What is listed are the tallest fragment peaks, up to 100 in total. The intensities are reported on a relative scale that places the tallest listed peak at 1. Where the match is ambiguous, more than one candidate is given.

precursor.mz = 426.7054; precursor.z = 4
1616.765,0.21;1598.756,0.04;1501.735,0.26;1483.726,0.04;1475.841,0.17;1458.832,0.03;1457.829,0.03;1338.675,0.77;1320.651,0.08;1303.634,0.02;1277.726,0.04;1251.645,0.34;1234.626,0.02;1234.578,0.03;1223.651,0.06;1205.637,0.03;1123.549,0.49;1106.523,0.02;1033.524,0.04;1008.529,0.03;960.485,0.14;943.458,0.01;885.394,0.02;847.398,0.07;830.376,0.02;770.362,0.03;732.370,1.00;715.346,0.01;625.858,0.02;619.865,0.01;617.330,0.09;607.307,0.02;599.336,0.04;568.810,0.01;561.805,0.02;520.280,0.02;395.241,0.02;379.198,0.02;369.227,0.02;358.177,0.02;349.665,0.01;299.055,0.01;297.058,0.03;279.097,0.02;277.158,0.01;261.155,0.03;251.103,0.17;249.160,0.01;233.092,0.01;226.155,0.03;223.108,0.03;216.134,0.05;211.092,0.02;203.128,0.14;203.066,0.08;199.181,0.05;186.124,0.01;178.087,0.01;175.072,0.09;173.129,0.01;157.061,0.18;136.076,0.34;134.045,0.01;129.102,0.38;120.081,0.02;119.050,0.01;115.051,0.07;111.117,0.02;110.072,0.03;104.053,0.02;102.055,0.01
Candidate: SDYSKYLDSRRAQD [confident]
Modified residues: none | Precursor mass error: +0.8 ppm | Backbone bonds with an ion: 9 of 13 | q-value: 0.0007 | Residues the ladder does not order: S9-Q13
Assigned peaks:
y1+ 134.045
imm(Y) 136.076
a2+ 175.072
b2+ 203.066
internal SK 216.134
internal YS-CO 223.108
internal YS-H2O 233.092
internal YS 251.103
internal DY 279.097
y6-NH3++ 358.177
internal YSK 379.198
internal KYLD 520.280
y6-NH3+ 715.346
y6+ 732.370
y7-NH3+ 830.376
y7+ 847.398
y8-NH3+ 943.458
y8+ 960.485
y9-NH3+ 1106.523
y9+ 1123.549
y10-NH3+ 1234.626
y10+ 1251.645
y11-H2O+ 1320.651
y11+ 1338.675
y12-H2O+ 1483.726
y12+ 1501.735
y13-H2O+ 1598.756
y13+ 1616.765

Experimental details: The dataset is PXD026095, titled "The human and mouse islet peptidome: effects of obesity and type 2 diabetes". The study covers Homo sapiens and Mus musculus. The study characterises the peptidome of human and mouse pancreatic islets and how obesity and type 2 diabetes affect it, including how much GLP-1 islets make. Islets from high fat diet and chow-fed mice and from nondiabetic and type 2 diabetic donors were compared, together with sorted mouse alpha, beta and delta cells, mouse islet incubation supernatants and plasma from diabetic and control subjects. Protease digestion: not performed. The spectra were recorded on Q Exactive.